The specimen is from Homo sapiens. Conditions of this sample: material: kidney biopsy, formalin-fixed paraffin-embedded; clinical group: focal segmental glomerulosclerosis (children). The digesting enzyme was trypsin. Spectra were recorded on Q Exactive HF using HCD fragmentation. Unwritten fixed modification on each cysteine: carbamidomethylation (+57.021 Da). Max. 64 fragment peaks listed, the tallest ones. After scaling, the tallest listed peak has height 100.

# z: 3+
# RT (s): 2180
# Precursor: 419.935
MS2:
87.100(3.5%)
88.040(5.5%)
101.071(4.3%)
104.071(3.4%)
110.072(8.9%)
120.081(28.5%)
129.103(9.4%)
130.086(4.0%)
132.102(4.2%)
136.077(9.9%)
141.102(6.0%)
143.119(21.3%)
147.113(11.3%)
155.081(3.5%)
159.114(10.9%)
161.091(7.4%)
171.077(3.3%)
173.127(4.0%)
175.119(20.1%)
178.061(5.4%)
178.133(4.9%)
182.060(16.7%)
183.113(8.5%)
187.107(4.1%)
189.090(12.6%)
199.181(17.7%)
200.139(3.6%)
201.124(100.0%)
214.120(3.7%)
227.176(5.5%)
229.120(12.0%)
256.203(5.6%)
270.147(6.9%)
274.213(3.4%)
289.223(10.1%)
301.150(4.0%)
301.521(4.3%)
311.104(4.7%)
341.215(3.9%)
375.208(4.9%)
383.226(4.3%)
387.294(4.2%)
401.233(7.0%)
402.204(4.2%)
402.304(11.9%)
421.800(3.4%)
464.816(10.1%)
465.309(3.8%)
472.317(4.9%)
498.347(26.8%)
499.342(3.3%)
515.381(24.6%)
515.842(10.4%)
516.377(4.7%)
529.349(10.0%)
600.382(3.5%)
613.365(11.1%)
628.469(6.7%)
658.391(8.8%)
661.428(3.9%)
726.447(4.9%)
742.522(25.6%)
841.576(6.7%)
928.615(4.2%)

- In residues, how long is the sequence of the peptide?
  The peptide has 11 residues.

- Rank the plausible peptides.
  DLTSVNILLK(+14.02)K
Match probability: 90%

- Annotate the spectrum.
  - 147.113: y1
- 289.223: y2
- 402.304: y3
- 628.469: y5
- 742.522: y6
- 841.576: y7
- 928.615: y8
- 464.816: y8++
- 229.120: b2
- 129.103: y1-H2O
- 130.086: y1-NH3
- 88.040: a1
- 201.124: a2
- 301.150: internal SVN

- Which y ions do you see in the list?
  y1, y2, y3, y5, y6, y7 and y8.

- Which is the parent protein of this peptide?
  Spectrin beta chain, non-erythrocytic 1 (SPTBN1, Q01082), residues 1411 to 1421 (other genes whose proteins hold it: 1).